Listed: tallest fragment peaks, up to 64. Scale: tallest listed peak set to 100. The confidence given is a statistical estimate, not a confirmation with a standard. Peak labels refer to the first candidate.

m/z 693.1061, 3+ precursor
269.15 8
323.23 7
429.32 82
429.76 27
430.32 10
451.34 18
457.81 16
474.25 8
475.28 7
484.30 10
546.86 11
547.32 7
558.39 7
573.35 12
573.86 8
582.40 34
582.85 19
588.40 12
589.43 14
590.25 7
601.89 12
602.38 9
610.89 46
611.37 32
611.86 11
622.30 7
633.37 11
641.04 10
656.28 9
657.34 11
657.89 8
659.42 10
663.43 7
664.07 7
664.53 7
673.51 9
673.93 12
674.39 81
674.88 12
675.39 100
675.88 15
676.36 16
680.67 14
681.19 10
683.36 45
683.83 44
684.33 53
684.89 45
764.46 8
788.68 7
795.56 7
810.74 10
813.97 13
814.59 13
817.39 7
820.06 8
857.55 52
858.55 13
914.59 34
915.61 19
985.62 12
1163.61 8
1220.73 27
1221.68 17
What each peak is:
m/z 451.34: y1
m/z 663.43: y3
m/z 857.55: y5
m/z 429.32: y5++
m/z 914.59: y6
m/z 457.81: y6++
m/z 985.62: y7
m/z 546.86: b7++
m/z 1163.61: b8
m/z 582.40: b8++
m/z 1220.73: b9
m/z 610.89: b9++
m/z 659.42: b10++
m/z 764.46: b12++
m/z 573.35: b8-H2O++
m/z 601.89: b9-H2O++
m/z 813.97: b13++ or y13-H2O++
m/z 858.55: y5 13C
m/z 915.61: y6 13C
m/z 1221.68: b9 13C
Best candidate: K(+304.21)QGTIFLAGPPLVK(+304.21)
Probability: 85%
Runners-up: other, 15%
Modified residues: an iTRAQ 8-plex tag on K1 and an iTRAQ 8-plex tag on K14; Chemical formula: C84[13C]14H165N23[15N]2O23; Monoisotopic mass: 2076.2921 Da; Matched intensity: 37%; Bonds covered: 7 of 13; Protein: Methylcrotonoyl-CoA carboxylase beta chain, mitochondrial (MCCC2, Q9HCC0); Taxon: Homo sapiens; Precursor neutral mass: 2076.296 Da; Order not shown by the fragments: K1-L7

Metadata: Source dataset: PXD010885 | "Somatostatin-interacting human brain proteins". Sample: Homo sapiens. Sample conditions: material: brain frontal lobe extract; clinical group: non-dementia postmortem; extract: streptavidin affinity capture eluate with biotinylated somatostatin peptide baits; mixed baits: SST28, SST14, SST14Δ7–10 control. Peptides were generated by digestion with trypsin. Data were collected with CID fragmentation on Orbitrap Fusion ETD. Expect fragment mass errors of up to 0.5 m/z.